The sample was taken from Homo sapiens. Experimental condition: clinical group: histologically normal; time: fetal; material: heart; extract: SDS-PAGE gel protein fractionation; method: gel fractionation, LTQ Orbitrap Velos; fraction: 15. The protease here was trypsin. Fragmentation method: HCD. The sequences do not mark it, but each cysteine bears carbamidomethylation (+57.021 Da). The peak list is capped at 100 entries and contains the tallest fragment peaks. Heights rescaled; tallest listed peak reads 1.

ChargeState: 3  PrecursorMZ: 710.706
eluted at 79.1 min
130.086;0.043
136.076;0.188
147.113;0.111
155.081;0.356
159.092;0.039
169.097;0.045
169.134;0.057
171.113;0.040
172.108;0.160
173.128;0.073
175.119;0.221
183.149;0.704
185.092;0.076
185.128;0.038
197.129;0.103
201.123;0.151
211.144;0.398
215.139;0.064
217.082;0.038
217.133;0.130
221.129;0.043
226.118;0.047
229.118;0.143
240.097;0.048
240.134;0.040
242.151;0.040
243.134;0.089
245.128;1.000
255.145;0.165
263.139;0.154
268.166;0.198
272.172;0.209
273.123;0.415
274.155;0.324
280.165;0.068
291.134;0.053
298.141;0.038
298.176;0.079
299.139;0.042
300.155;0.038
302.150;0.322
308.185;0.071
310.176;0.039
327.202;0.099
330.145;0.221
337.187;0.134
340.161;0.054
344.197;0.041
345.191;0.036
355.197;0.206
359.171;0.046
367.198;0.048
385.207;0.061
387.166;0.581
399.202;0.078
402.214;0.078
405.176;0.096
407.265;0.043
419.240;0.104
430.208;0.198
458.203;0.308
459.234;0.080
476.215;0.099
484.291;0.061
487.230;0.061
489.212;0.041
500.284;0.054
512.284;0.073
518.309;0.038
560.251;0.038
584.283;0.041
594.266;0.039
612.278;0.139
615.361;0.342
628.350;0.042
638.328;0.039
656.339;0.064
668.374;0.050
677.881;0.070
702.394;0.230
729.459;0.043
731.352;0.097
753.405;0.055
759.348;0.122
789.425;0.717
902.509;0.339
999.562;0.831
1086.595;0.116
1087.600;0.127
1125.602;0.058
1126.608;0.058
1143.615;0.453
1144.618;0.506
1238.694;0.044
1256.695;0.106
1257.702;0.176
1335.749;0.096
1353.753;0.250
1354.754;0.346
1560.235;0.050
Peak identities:
  175.119 y1 +R
  272.172 y2 +P
  419.240 y3 +F
  518.309 y4 +V
  615.361 y5 +P
  308.185 y5 2+
  702.394 y6 +S
  789.425 y7 +S
  902.509 y8 +L
  999.562 y9 +P
  500.284 y9 2+
  1086.595 y10 +S
  1143.615 y11 +G
  1256.695 y12 +L
  1353.753 y13 +P
  291.134 b2 +[Acetyl]-TF
  405.176 b4 +GG
  476.215 b5 +A
  255.145 y2-NH3
  402.214 y3-NH3
  1125.602 y11-H2O
  1238.694 y12-H2O
  1335.749 y13-H2O
  668.374 y13-H2O 2+
  273.123 b2-H2O
  330.145 b3-H2O
  387.166 b4-H2O
  458.203 b5-H2O
  612.278 b7-H2O
  759.348 b8-H2O
  263.139 a2
  155.081 int. PG
  169.097 int. AP
  169.134 int. PV-CO
  171.113 int. LG
  173.128 int. LS-CO
  183.149 int. PL-CO
  185.092 int. SP
  197.129 int. PV
  201.123 int. LS
  211.144 int. PL
  217.133 int. FP-CO
  226.118 int. GAP
  245.128 int. FP
  268.166 int. PLG
  280.165 int. SPL-H2O
  298.176 int. SPL
  302.150 int. PGF
  344.197 int. PVF
  355.197 int. PLGS
  385.207 int. SPLS
  399.202 int. PGFP
  512.284 int. PGFPL
  1087.600 y10 isotope
  1126.608 y11-H2O isotope
  1144.618 y11 isotope
  1354.754 y13 isotope
Peptide candidates:
1. [Acetyl]-TFGGAPGFPLGSPLSSPVFPR 99%
Modifications: acetylation on the N-terminus
Matched intensity: 79%
Observed mass: 2129.096 Da
Order taken from the database: T1-F2, P6-F8